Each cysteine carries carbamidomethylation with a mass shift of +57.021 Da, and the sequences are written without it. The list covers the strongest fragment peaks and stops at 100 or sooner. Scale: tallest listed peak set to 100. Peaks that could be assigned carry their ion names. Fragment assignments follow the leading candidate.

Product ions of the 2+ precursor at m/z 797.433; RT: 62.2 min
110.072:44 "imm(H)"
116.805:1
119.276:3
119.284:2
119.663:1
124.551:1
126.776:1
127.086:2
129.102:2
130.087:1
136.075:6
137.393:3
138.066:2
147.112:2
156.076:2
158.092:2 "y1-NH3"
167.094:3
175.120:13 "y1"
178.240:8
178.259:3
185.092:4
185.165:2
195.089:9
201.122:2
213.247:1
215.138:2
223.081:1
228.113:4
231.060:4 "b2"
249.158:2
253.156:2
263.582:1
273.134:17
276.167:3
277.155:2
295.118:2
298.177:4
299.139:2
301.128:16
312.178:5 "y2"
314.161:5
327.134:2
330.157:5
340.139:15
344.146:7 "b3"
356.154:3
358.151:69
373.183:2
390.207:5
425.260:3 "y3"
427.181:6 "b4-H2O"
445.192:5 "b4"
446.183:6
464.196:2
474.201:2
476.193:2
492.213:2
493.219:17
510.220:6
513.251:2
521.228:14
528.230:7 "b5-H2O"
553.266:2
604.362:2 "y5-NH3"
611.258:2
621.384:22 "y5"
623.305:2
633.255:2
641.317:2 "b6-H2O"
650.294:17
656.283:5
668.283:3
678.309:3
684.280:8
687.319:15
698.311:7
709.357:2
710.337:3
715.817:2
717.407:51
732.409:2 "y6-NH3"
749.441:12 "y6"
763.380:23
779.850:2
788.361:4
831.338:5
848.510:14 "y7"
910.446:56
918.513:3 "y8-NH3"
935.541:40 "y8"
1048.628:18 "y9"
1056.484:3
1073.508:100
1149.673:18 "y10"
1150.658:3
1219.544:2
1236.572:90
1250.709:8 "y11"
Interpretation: DDLTTLSVQPVIHR (very strong, 99%)
Modified residues: none
Formula: C69H116N20O23
Share of listed intensity explained: 26%
Cleavages seen: 11 of 13
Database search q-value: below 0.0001
Organism: Moorella thermoacetica
Measured neutral mass: 1592.851 Da
Order not shown by the fragments: P10-V11

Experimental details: Sample from Moorella thermoacetica ATCC 39073. Sample details: strain: ATCC 39073. The peptides come from proteins digested with trypsin. The mass spectrometer used was Orbitrap Fusion Lumos, with HCD as the fragmentation method.